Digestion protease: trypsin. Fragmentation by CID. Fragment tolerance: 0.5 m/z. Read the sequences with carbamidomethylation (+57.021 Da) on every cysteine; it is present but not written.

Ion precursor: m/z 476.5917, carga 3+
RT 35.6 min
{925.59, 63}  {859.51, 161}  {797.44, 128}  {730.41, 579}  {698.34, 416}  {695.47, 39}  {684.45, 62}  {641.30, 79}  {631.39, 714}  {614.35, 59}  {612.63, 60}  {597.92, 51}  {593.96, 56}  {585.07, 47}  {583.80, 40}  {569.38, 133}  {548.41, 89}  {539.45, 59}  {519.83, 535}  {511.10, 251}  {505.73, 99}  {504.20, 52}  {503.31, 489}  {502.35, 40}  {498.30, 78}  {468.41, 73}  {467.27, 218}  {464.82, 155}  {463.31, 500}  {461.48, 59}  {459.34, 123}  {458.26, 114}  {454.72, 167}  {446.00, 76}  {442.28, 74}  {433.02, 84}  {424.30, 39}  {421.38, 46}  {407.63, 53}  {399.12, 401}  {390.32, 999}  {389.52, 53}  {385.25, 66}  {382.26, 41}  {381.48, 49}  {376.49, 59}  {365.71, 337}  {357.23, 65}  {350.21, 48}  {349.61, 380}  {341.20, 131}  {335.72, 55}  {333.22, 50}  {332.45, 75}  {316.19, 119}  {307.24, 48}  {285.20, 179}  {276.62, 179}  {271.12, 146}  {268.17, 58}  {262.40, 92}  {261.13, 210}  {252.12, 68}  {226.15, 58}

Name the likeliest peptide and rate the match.
1) IRNNAEVQLGADK, probability 99%

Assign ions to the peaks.
285.20 is b(5)^2 | 316.19 is y(6)^2 or y(3)-NH3 | 349.61 is b(6)^2 | 365.71 is y(7)^2 | 390.32 is y(4) | 399.12 is b(7)^2 | 454.72 is b(8)-NH3^2 or b(8)-H2O^2 | 463.31 is b(8)^2 | 498.30 is b(4) | 503.31 is y(5) | 504.20 is y(5) isotope | 519.83 is b(9)^2 | 548.41 is b(10)^2 | 569.38 is b(5) | 583.80 is b(11)^2 | 614.35 is y(6)-NH3 | 631.39 is y(6) | 698.34 is b(6) | 730.41 is y(7) | 797.44 is b(7) | 859.51 is y(8) | 925.59 is b(8)

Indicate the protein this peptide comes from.
Phosphoenolpyruvate-protein phosphotransferase (ptsI, P51183), residues 59 to 71; number of other genes with the same peptide: 2.

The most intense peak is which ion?
mz=390.32; ion=y(4); description=the last 4 residues (GADK), charge 1+

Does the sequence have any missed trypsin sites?
Cleavage was missed after R2, for a total of 1.

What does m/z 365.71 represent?
Identity of m/z 365.71: y(7)^2 - the last 7 residues (VQLGADK), charge 2+.